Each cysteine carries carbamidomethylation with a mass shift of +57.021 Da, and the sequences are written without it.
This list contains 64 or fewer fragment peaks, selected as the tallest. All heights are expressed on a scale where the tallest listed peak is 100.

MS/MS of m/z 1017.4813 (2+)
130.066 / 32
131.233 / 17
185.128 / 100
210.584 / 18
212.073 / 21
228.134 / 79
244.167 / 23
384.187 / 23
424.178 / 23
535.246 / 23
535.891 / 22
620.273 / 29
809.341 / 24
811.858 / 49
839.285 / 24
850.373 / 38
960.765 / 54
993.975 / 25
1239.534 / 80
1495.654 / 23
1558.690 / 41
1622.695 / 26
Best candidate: LAVQPSQAPVM[+15.9949]M[+15.9949]DVSSGER
Estimated probability: 60%
Next best: none in contention
Annotation: 535.25 y5, 1239.53 y11, 620.27 y11^2+, 1622.70 y15, 811.86 y15^2+, 185.13 b2, 384.19 internal PSQA

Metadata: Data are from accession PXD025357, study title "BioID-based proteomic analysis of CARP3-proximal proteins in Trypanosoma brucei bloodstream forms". The sample comes from Trypanosoma brucei. Sample conditions: material: cells; time: bloodstream form. Protease: trypsin. Run on Q Exactive. Processing: isotope clusters collapsed and converted to charge 1; other peaks left as measured.